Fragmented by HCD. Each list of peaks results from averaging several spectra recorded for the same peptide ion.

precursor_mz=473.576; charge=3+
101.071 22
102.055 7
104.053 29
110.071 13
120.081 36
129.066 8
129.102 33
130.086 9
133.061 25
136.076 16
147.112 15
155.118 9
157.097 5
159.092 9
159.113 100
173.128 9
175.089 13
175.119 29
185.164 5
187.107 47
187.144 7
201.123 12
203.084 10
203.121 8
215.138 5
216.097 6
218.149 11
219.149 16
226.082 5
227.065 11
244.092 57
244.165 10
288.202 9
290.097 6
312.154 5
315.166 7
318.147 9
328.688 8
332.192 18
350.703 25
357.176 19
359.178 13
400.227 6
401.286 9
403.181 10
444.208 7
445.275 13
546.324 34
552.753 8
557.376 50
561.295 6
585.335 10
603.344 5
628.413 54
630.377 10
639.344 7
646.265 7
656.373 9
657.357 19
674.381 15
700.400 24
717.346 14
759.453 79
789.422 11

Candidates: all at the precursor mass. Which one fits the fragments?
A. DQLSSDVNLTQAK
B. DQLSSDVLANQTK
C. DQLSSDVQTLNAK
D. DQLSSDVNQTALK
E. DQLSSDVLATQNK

C

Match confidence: near certain
Annotated peaks: 244.092 b(2); 546.324 y(5); 129.102 y(1)-18; 101.071 imm. Q; 657.357 y(6)-17; 357.176 b(3); 332.192 y(3); 674.381 y(6); 147.112 y(1); 445.275 y(4); 201.123 y(2)-17; 227.065 b(2)-17; 218.149 y(2); 403.181 int LSSD; 656.373 y(6)-18; 130.086 y(1)-17; 328.688 y(6)-18^2; 444.208 b(4); 315.166 y(3)-17; 646.265 b(6); 216.097 a(2); 290.097 int SSD; 226.082 b(2)-18